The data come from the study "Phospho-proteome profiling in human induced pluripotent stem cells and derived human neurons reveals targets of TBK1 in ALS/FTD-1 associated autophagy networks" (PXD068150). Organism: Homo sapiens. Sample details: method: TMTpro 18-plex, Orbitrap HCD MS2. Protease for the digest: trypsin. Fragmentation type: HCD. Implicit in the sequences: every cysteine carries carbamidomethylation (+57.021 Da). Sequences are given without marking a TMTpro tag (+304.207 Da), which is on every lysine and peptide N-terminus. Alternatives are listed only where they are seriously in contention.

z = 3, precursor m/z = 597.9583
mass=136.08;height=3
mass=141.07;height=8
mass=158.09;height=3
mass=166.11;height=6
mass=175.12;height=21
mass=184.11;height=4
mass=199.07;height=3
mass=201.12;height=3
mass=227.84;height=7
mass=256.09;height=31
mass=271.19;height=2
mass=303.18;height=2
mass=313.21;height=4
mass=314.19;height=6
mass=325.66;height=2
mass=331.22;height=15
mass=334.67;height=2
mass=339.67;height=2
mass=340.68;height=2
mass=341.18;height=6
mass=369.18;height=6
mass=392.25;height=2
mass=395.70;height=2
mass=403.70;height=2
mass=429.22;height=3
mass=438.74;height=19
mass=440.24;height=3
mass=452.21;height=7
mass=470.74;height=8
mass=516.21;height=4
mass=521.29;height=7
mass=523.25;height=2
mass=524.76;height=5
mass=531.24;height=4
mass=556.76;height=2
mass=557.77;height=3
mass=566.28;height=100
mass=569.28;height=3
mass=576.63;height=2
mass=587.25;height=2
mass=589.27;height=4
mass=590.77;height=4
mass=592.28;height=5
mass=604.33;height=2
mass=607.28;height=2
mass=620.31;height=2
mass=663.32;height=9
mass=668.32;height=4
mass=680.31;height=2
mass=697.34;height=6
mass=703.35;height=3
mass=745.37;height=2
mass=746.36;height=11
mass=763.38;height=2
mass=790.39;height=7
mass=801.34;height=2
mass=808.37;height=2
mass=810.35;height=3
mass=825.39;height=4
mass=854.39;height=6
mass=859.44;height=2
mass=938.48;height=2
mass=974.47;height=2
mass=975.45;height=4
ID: SEM(ox)ADLQQEHQR, probability 0.99
Modifications: oxidation on M3
Calculated monoisotopic mass: 1790.8542 Da
Precursor mass error: -0.6 ppm
Intensity explained: 20%
Cleavages seen: 10 of 11
Protein's organism: Homo sapiens
Order not shown by the fragments: A4-D5
Labelled peaks: y1-NH3 (158.09) | y1 (175.12) | y2 (303.18) | b1 (392.25) | y3 (440.24) | b2 (521.29) | y4 (569.28) | prec-CH4SO^3 (576.63) | prec-NH3^3 (592.28) | b3-CH4SO (604.33) | b3 (668.32) | y5-NH3 (680.31) | y5 (697.34) | b5-CH4SO (790.39) | y6-NH3 (808.37) | y6 (825.39) | b5 (854.39) | y7 (938.48)